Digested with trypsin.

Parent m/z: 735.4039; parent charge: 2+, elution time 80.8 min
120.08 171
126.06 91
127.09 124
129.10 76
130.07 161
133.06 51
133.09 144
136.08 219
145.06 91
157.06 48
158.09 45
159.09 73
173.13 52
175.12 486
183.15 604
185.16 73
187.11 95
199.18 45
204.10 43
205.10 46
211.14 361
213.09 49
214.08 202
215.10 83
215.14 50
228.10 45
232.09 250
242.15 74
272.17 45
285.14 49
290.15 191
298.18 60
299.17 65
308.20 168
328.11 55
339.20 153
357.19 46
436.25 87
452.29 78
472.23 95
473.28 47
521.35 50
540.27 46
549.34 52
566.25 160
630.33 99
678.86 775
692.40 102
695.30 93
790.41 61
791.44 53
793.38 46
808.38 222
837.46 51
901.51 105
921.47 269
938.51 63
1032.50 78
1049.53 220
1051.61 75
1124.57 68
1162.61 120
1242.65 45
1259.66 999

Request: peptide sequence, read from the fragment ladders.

In neutral form, the 2+ precursor at m/z 735.4039 has a mass of 1468.793 Da.

Starting from water plus a proton (19.018), the y series reads from the C-terminus:
y1 175.12: +156.10 = R
y2 290.15: +115.03 = D
y4 566.25: +276.10 = a gap (could be E + F, in either order)
y5 695.30: +129.05 = E
y6 808.38: +113.08 = L/I
y7 921.47: +113.09 = L/I
y8 1049.53: +128.06 = Q
y9 1162.61: +113.08 = L/I
y10 1259.66: +97.05 = P
Mass difference, last y ion to MH+: 210.14 = a gap (could be L/I + P, in either order)

b series read N-terminus first; origin at a proton (1.007):
b2 211.14: +210.13 = a gap (could be L/I + P, in either order)
b3 308.20: +97.06 = P
b5 549.34: +241.14 = a gap (could be L/I + Q, in either order)
b? 1051.61: +502.27 = a gap, not read here
Taking water and the last b ion from MH+ leaves 400.18 = a gap, not read here

The complement of y 566.25 lies 147.05 from b 1051.61: F
The complement of y 290.15 lies 129.05 from b 1051.61: E

From these steps alone: <210.13>PLQLLEFEDR. Any L could be I.

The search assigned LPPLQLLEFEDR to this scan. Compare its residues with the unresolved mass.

The gap of 210.13 is LP, calculated 210.137.
The peptide's calculated mass is 1468.793 Da.

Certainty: secure
Matched peaks: 120.08 = Imm-F | 158.09 = y(1)-NH3 | 175.12 = y(1) | 183.15 = a(2) | 211.14 = b(2) | 242.15 = internal-LQ | 290.15 = y(2) | 308.20 = b(3) | 339.20 = internal-PLQ | 436.25 = internal-PPLQ | 452.29 = internal-PLQL | 521.35 = a(5) | 549.34 = b(5) | 566.25 = y(4) | 630.33 = y(10)²⁺ | 678.86 = y(11)²⁺ | 695.30 = y(5) | 808.38 = y(6) | 921.47 = y(7) | 1032.50 = y(8)-NH3 | 1049.53 = y(8) | 1051.61 = b(9) | 1162.61 = y(9) | 1259.66 = y(10)